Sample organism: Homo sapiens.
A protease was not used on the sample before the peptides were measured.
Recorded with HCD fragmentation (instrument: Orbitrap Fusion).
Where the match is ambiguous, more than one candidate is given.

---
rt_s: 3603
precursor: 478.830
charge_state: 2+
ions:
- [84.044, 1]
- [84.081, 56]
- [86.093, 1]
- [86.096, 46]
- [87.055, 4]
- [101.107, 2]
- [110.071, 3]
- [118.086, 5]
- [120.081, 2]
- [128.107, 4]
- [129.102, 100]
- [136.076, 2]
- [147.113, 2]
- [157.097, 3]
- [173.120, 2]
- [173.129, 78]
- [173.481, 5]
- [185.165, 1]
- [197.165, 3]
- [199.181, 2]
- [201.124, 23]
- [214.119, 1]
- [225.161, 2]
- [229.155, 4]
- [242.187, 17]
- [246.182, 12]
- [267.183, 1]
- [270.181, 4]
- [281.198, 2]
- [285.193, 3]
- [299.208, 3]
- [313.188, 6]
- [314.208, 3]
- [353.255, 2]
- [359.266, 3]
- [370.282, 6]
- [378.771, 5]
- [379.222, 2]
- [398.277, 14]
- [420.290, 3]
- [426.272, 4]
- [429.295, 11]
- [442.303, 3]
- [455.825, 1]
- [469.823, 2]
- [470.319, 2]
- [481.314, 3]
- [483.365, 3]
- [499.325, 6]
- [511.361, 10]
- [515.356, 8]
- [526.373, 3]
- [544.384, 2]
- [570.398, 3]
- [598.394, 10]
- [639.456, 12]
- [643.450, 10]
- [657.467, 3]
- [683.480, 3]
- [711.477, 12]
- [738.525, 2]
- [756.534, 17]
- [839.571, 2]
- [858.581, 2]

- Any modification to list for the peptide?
  No, none.

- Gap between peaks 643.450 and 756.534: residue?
  It works out to 113.084, which fits leucine or isoleucine (L/I) (residue mass 113.084).

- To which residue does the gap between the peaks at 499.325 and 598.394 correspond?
  Observed 99.069, residue mass 99.068, matched to valine (V).

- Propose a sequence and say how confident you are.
  SILKGVLKV, probability 0.99

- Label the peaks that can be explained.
  129.10 = internal-GV-CO, 173.13 = a(2), 84.08 = imm K-NH3, 86.10 = imm L/I, 201.12 = b(2), 756.53 = y(7), 242.19 = internal-LK, 398.28 = internal-LKGV, 711.48 = b(7), 246.18 = y(2), 643.45 = y(6), 598.39 = b(6), 515.36 = y(5), 499.33 = b(5), 118.09 = y(1), 378.77 = y(7)++, 229.16 = y(2)-NH3, 270.18 = internal-GVL, 420.29 = b(8)++, 299.21 = internal-LKG, 157.10 = internal-GV, 359.27 = y(3), 314.21 = b(3), 481.31 = b(5)-H2O, 570.40 = a(6), 285.19 = internal-KGV, 683.48 = a(7), 442.30 = b(4), 470.32 = parent-NH3++, 469.82 = parent-H2O++, 101.11 = imm K, 839.57 = b(8)

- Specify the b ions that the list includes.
  b2, b3, b4, b5, b6, b7 and b8.

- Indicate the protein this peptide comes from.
  Eukaryotic translation initiation factor 2 subunit 3B (EIF2S3B, Q2VIR3), residues 282 to 290; it is shared, with other genes numbering 1.

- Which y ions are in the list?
  y1, y2, y3, y5, y6 and y7.